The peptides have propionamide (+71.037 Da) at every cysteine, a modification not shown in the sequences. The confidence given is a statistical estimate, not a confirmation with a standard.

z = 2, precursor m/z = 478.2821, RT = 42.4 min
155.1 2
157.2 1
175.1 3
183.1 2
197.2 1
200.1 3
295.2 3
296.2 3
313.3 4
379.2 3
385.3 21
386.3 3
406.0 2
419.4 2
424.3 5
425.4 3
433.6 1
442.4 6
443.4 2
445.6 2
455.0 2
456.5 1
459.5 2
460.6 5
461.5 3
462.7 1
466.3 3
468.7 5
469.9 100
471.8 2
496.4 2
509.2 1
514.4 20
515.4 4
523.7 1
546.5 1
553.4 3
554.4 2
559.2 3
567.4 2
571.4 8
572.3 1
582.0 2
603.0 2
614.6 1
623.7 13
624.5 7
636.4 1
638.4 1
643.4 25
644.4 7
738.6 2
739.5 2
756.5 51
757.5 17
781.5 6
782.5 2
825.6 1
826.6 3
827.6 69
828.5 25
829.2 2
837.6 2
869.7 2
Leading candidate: KALEEPLR, probability 0.99
Chemical formula: C42H74N12O13 | Precursor error: -0.2 ppm | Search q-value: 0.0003 | Observed mass: 954.550 Da
Marked peaks:
* 175.1 = y1
* 183.1 = b2-NH3
* 200.1 = b2
* 295.2 = b3-H2O
* 313.3 = b3
* 385.3 = y3
* 386.3 = y3 13C
* 424.3 = b4-H2O
* 442.4 = b4
* 443.4 = b4 13C
* 496.4 = y4-H2O
* 514.4 = y4
* 515.4 = y4 13C
* 553.4 = b5-H2O
* 571.4 = b5
* 572.3 = b5 13C
* 643.4 = y5
* 644.4 = y5 13C
* 756.5 = y6
* 757.5 = y6 13C
* 781.5 = b7
* 782.5 = b7 13C
* 827.6 = y7
* 828.5 = y7 13C

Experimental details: Species sampled: Clostridioides difficile 630. Sample conditions: strain: 630Δerm; material: cells; extract: cytosolic protein fraction; medium: brain heart infusion (BHI) complex medium; time: late exponential phase; internal standard: 15N-labelled cells grown on 15N-CDCM. Peptides were generated by digestion with trypsin. Recorded with CID fragmentation (instrument: LTQ Orbitrap Velos). Fragment masses are of low resolution, good to about 0.5 m/z.